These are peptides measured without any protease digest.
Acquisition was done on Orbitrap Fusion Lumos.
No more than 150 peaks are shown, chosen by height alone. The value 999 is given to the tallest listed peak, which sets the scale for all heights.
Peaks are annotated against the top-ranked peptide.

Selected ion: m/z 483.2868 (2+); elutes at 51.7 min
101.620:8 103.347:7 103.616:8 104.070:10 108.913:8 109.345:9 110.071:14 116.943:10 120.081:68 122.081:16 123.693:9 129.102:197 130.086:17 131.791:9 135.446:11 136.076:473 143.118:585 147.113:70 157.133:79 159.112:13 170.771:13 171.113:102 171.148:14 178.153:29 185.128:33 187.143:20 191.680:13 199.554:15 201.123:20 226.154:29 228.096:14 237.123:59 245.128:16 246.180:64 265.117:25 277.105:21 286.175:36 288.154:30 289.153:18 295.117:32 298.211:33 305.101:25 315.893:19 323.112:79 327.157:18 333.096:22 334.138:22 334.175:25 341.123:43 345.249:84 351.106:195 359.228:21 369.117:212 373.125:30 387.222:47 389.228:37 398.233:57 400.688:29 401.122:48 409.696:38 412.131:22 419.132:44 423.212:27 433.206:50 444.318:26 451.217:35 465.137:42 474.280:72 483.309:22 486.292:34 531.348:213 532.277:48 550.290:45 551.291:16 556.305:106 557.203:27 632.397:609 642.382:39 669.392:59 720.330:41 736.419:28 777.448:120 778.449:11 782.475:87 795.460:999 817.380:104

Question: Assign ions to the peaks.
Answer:
- y1 +K, 147.113
- y2 +V, 246.180
- y3 +V, 345.249
- y4 +V, 444.318
- y5 +S, 531.348
- y6 +T, 632.397
- y7 +Y, 795.460
- y7 2+, 398.233
- b2 +GL, 171.113
- b3 +Y, 334.175
- y1-H2O, 129.102
- y1-NH3, 130.086
- y7-H2O, 777.448
- y7-H2O 2+, 389.228
- a2, 143.118
- precursor-H2O 2+, 474.280
- int. YT-CO, 237.123
- int. YT, 265.117
- int. SVV, 286.175
- int. TSV, 288.154
- int. VVV, 298.211
- int. TSVV, 387.222
- int. YTSV, 451.217
- Y immonium, 136.076
- y7-H2O isotope, 778.449

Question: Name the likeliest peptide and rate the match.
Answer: GLYTSVVVK, 0.99

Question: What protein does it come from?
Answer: CMP-sialic acid transporter (SLC35A1, P78382), residues 257 to 265.

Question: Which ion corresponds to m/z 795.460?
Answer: mz=795.460; ion=y7; description=the last 7 residues (YTSVVVK), charge 1+

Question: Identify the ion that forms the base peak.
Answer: You are looking at y7 at m/z 795.460, which corresponds to the last 7 residues (YTSVVVK), charge 1+.

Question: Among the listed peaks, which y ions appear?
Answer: y1, y2, y3, y4, y5, y6 and y7.